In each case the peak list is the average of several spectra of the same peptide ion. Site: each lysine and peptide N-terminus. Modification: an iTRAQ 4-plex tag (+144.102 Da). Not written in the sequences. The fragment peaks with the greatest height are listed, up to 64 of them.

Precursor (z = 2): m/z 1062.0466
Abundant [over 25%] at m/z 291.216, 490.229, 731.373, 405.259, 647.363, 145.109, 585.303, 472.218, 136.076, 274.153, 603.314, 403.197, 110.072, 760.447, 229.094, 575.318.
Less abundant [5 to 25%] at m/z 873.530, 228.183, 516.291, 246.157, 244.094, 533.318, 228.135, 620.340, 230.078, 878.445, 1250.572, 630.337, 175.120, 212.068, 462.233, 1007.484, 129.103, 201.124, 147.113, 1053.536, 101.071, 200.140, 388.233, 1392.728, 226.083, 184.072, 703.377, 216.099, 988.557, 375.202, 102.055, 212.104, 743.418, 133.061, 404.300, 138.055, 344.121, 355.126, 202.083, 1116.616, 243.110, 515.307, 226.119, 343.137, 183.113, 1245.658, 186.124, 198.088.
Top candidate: EESLQFEQDILNQNK
How sure: firm
Theoretical neutral mass: 2122.0786 Da
Share of listed intensity explained: 75%
Bonds covered: 14 of 14
Residues whose order the peaks leave open: none
Peak labels:
291.22	y1
405.26	y2
533.32	y3
647.36	y4
760.45	y5
873.53	y6
988.56	y7
1116.62	y8
1245.66	y9
1392.73	y10
274.15	b1
403.20	b2
490.23	b3
603.31	b4
731.37	b5
878.45	b6
1007.48	b7
1250.57	b9
388.23	y2-17
515.31	y3-18
516.29	y3-17
630.34	y4-17
743.42	y5-17
472.22	b3-18
585.30	b4-18
246.16	a1
375.20	a2
462.23	a3
575.32	a4
703.38	a5
1053.54	p-17^2+
183.11	int(SL-18)
200.14	int(LN-28)
201.12	int(SL)
216.10	int(QD-28)
228.14	int(LN)
243.11	int(NQ)
244.09	int(QD)
101.07	imm Q
102.06	imm E
145.11	cleaved tag

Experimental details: This sample is of Plasmodium falciparum origin. Fragmentation = HCD.